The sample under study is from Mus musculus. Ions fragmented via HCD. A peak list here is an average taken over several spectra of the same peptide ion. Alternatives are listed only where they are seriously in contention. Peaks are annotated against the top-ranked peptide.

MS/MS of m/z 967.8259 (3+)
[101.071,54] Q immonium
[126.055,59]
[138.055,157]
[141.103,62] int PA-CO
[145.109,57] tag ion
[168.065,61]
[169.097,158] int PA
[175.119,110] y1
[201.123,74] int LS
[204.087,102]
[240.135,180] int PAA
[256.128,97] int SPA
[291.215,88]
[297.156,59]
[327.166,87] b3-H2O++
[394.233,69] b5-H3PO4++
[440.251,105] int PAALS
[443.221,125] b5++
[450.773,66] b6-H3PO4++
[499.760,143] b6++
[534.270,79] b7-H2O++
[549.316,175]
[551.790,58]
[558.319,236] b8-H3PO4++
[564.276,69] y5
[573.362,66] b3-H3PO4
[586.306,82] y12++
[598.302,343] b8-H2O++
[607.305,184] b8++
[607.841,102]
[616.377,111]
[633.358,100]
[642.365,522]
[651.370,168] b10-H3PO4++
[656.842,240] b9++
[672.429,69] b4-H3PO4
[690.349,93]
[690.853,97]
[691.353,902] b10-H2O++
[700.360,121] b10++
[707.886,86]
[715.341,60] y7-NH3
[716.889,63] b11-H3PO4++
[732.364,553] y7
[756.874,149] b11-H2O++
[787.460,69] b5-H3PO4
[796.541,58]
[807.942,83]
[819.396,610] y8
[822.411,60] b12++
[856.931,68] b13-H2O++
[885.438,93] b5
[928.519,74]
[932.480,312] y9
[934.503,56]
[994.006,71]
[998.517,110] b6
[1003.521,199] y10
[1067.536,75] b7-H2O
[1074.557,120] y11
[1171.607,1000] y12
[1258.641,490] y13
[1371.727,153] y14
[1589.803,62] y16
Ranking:
- [iTRAQ4plex]-K[iTRAQ4plex]SS[Phospho]VDLSQVSMLSPAALSPASSSQR	moderate
- [iTRAQ4plex]-K[iTRAQ4plex]S[Phospho]SVDLSQVSMLSPAALSPASSSQR	very weak
From protein: Transcription factor SPT20 homolog (Supt20h, Q7TT00)
Protein's organism: Mus musculus